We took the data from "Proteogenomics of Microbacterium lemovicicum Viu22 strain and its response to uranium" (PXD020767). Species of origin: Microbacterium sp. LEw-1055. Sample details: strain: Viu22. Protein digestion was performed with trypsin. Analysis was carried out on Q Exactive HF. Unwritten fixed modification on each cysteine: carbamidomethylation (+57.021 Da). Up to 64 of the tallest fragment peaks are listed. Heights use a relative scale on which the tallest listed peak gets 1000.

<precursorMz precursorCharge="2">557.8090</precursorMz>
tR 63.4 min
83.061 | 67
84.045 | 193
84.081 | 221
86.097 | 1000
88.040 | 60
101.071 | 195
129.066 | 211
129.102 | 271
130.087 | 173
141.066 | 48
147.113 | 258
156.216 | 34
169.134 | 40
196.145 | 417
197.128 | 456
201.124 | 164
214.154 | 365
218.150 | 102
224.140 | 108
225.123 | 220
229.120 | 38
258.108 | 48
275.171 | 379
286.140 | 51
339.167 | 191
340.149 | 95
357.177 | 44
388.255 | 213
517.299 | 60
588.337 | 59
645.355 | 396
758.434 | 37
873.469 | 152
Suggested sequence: QLDLGAELGAK, 0.99
Modifications: none; Chemical formula: C48H83N13O17; Theoretical neutral mass: 1113.6030 Da; Explained intensity: 83%; Bond coverage: 9 of 10; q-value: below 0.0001; Precursor neutral mass: 1113.603 Da; Stretches of unproven order: Q1-L2
Assignments: {"immonium E-H2O": 84.045, "immonium K-NH3": 84.081, "immonium L/I": 86.097, "immonium D": 88.040, "a1": 101.071, "GA internal": 129.066, "y1-H2O": 129.102, "y1-NH3": 130.087, "y1": 147.113, "y2-NH3": 201.124, "a2": 214.154, "y2": 218.150, "b2-H2O": 224.140, "b2-NH3": 225.123, "LD internal": 229.120, "GAE internal": 258.108, "y3": 275.171, "DLG internal": 286.140, "b3-H2O": 339.167, "b3-NH3": 340.149, "b3": 357.177, "y4": 388.255, "y5": 517.299, "y6": 588.337, "y7": 645.355, "y8": 758.434, "y9": 873.469}